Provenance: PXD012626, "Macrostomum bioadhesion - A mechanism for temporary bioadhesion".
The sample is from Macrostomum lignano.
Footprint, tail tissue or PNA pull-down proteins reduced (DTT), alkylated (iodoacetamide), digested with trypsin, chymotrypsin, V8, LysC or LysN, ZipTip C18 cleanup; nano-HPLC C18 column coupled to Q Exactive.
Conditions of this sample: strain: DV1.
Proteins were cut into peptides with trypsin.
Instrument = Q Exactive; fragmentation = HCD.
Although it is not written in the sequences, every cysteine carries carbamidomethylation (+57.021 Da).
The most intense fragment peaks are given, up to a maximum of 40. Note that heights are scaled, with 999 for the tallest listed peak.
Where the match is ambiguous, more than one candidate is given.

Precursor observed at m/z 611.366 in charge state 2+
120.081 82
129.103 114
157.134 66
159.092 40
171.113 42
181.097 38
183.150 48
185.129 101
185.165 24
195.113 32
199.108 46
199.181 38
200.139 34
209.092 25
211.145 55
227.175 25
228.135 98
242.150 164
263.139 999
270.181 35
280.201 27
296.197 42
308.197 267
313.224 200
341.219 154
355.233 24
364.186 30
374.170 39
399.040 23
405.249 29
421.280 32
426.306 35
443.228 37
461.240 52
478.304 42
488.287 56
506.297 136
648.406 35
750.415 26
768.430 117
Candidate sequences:
- LAGVLPPIPTPF: 99%
Explained intensity: 83%
Bond coverage: 8 of 11
Residues the ladder does not order: L1-A2, P11-F12
Peak annotations:
120.081 82 imm. F
129.103 114 ?
157.134 66 a2
159.092 40 ?
171.113 42 int(PT-CO)
181.097 38 int(PT-H2O)
183.150 48 int(LP-CO)
185.129 101 b2
185.165 24 ?
195.113 32 int(PP)
199.108 46 int(PT)
199.181 38 ?
200.139 34 ?
209.092 25 ?
211.145 55 int(LP)
227.175 25 ?
228.135 98 int(AGV)
242.150 164 b3
263.139 999 y2
270.181 35 int(GVL)
280.201 27 ?
296.197 42 ?
308.197 267 int(LPP)
313.224 200 a4
341.219 154 b4
355.233 24 ?
364.186 30 y3
374.170 39 ?
399.040 23 ?
405.249 29 int(PPIP)
421.280 32 int(LPPI)
426.306 35 ?
443.228 37 y4-H2O
461.240 52 y4
478.304 42 ?
488.287 56 ?
506.297 136 int(PPIPT)
648.406 35 b7
750.415 26 y7-H2O
768.430 117 y7